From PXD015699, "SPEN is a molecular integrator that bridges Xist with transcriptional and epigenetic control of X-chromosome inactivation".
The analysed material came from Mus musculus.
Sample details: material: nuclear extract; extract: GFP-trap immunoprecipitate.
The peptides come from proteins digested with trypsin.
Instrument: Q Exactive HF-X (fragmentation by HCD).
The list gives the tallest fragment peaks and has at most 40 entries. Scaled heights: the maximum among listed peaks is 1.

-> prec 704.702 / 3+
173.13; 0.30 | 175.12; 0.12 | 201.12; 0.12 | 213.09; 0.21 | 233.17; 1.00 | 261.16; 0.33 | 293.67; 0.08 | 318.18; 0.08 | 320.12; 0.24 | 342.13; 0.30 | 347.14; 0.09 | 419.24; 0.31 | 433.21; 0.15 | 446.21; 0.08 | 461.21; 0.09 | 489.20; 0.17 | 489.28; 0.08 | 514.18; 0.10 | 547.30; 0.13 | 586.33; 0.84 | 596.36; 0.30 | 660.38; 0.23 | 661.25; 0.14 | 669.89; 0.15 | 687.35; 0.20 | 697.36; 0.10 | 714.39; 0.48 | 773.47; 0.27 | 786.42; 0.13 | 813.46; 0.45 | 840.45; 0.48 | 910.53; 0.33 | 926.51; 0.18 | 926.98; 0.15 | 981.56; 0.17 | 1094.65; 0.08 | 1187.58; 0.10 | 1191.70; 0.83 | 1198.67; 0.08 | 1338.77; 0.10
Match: LFGDPDEFPLAHLLQPFR
Estimated confidence: firm
Modified residues: none; Calculated mass: 2111.0840 Da; Explained intensity: 61%; Bond coverage: 13 of 17; Protein: Programmed cell death protein 7 (Pdcd7, Q9WTY1); Taxon: Mus musculus; Stretches of unproven order: L1-F2, P5-E7, P16-F17
Labelled peaks: 175.12 [y1] | 213.09 [int(DP)] | 233.17 [a2] | 261.16 [b2] | 318.18 [b3] | 320.12 [int(FGD)] | 342.13 [int(PDE)] | 419.24 [y3] | 433.21 [b4] | 489.20 [int(PDEF)] | 547.30 [y4] | 596.36 [y10^2+] | 660.38 [y5] | 669.89 [y11^2+] | 773.47 [y6] | 840.45 [y14^2+] | 910.53 [y7] | 981.56 [y8] | 1094.65 [y9] | 1191.70 [y10] | 1338.77 [y11]